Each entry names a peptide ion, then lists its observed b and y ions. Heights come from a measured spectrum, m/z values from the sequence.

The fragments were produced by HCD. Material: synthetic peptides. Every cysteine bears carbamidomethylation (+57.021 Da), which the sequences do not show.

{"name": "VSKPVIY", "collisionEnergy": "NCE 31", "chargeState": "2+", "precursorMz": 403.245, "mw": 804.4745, "m_z": [182.081,187.108,256.166,295.165,315.203,412.255,491.286,511.324,619.381,624.408,706.413], "ab": [100,11,3,28,8,13,51,30,11,7,26], "ann": ["y1+","b2+","b5++","y2+","b3+","b4+","y4+","b5+","y5+","b6+","y6+"]}

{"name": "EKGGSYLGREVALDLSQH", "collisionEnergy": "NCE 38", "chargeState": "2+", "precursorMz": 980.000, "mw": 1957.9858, "m_z": [156.077,258.145,284.135,315.166,371.167,484.251,599.278,624.323,712.362,735.367,738.378,783.400,948.490,1077.532,1176.601,1224.633,1247.638,1360.722,1475.749,1500.781,1675.865,1803.924], "ab": [100,3,4,2,10,4,3,1,1,1,3,1,3,3,2,2,2,2,24,1,2,2], "ann": ["y1+","b2+","y2+","b3+","y3+","y4+","y5+","b12++","y6+","b7+","b14++","y7+","b9+","b10+","b11+","y11+","b12+","b13+","b14+","y13+","b16+","b17+"]}

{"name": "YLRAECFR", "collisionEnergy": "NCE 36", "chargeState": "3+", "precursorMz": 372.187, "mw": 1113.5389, "m_z": [175.119,322.187,419.703,433.256,476.245,482.218,611.261,682.298], "ab": [48,23,35,6,100,32,16,58], "ann": ["y1+","y2+","y6++","b3+","y7++","y3+","y4+","y5+"]}

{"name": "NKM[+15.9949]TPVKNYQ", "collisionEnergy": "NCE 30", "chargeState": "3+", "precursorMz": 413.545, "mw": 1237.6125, "m_z": [147.076,243.145,294.644,310.140,326.177,374.703,390.181,408.226,465.247,491.228,546.779,552.278,651.346,687.349,748.399,815.444], "ab": [100,21,3,8,6,8,11,5,27,26,14,18,6,14,8,6], "ann": ["y1+","b2+","b5++","y2+","y5++","y6++","b3+","b7++","b8++","b4+","b9++","y4+","y5+","b6+","y6+","b7+"]}

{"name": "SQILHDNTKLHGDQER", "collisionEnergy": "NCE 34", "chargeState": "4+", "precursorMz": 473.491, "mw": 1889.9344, "m_z": [175.119,216.098,304.162,329.182,371.167,399.871,427.709,432.220,438.213,483.899,491.757,519.272,521.594,542.281,547.247,559.289,599.302,604.269,656.816,725.345,741.327,781.887,854.411,982.506], "ab": [21,47,3,5,43,3,8,23,3,100,5,14,30,13,5,25,14,64,59,40,42,7,17,6], "ann": ["y1+","b2+","y2+","b3+","y6++","y10+++","y7++","y3+","y11+++","y12+++","y8++","b9++","y13+++","y9++","y4+","y14+++","y10++","y5+","y11++","y12++","y6+","y13++","y7+","y8+"]}

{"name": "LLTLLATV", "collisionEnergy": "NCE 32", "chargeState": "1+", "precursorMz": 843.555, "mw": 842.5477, "m_z": [219.134,227.175,290.171,328.223,403.255,441.307,554.391,625.428,726.476], "ab": [8,34,2,100,3,46,11,7,4], "ann": ["y2+","b2+","y3+","b3+","y4+","b4+","b5+","b6+","b7+"]}

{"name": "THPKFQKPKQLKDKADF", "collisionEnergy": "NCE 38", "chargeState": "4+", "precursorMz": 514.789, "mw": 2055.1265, "m_z": [166.086,239.114,281.113,480.245,546.806,569.002,574.330,595.272,595.332,606.681,659.380,667.391,723.367,788.952,796.943,836.451,860.991,964.510,1092.605,1189.658,1317.753], "ab": [24,100,11,7,3,2,7,3,5,16,5,2,10,2,12,7,5,2,1,8,1], "ann": ["y1+","b2+","y2+","y4+","y9++","b14+++","y14+++","y5+","y10++","y15+++","y11++","b11++","y6+","b13++","y13++","y7+","y14++","y8+","y9+","y10+","y11+"]}

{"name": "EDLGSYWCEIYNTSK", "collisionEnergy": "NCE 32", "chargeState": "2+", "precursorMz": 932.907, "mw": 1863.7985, "m_z": [147.113,234.145,245.077,335.193,358.161,415.182,449.235,502.214,600.771,612.299,665.278,725.383,851.357,854.425,1014.456,1200.535,1253.514,1363.599,1450.631,1507.652,1620.736], "ab": [14,27,74,31,8,7,61,8,3,100,7,36,7,34,88,73,3,28,16,21,2], "ann": ["y1+","y2+","b2+","y3+","b3+","b4+","y4+","b5+","y9++","y5+","b6+","y6+","b7+","y7+","y8+","y9+","b10+","y10+","y11+","y12+","y13+"]}

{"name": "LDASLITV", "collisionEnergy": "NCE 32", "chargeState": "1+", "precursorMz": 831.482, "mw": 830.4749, "m_z": [219.134,229.118,300.155,332.218,387.187,500.271,613.356,714.403], "ab": [21,28,31,3,100,82,10,4], "ann": ["y2+","b2+","b3+","y3+","b4+","b5+","b6+","b7+"]}

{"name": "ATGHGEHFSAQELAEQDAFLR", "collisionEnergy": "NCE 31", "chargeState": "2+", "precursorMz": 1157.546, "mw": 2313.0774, "m_z": [175.119,288.203,367.172,424.194,435.271,506.309,553.237,621.336,690.295,749.394,837.364,878.437,881.431,924.396,940.414,949.474,974.463,995.433,1042.993,1062.558,1071.504,1122.027,1123.492,1191.600,1252.534,1319.659,1365.618,1390.696,1436.655,1477.728,1565.698,1624.797,1761.855,1808.783,1890.898,1947.920], "ab": [38,10,24,24,14,100,62,14,57,29,48,29,10,14,5,43,29,19,33,33,33,10,14,24,14,29,14,33,10,90,14,62,43,14,10,19], "ann": ["y1+","y2+","b4+","b5+","y3+","y4+","b6+","y5+","b7+","y6+","b8+","y7+","y15++","b9+","b18++","y8+","y17++","b10+","y18++","y9+","y19++","y20++","b11+","y10+","b12+","y11+","b13+","y12+","b14+","y13+","b15+","y14+","y15+","b17+","y16+","y17+"]}

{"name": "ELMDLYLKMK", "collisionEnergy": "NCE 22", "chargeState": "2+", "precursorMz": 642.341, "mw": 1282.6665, "m_z": [147.113,243.134,278.153,374.174,406.248,455.757,489.201,519.332,521.277,577.819,602.285,682.396,765.349,795.480,878.433,910.507,1041.547,1137.568], "ab": [29,88,37,12,28,8,26,29,79,36,15,67,11,43,10,66,100,19], "ann": ["y1+","b2+","y2+","b3+","y3+","y7++","b4+","y4+","y8++","y9++","b5+","y5+","b6+","y6+","b7+","y7+","y8+","b9+"]}

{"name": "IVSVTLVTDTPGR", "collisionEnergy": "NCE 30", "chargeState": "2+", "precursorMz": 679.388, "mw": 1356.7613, "m_z": [213.160,300.192,329.193,399.260,430.241,500.308,545.268,613.392,646.315,745.384,858.468,959.516,1058.584,1145.616,1244.684], "ab": [47,27,11,4,32,16,19,6,57,100,44,84,36,84,11], "ann": ["b2+","b3+","y3+","b4+","y4+","b5+","y5+","b6+","y6+","y7+","y8+","y9+","y10+","y11+","y12+"]}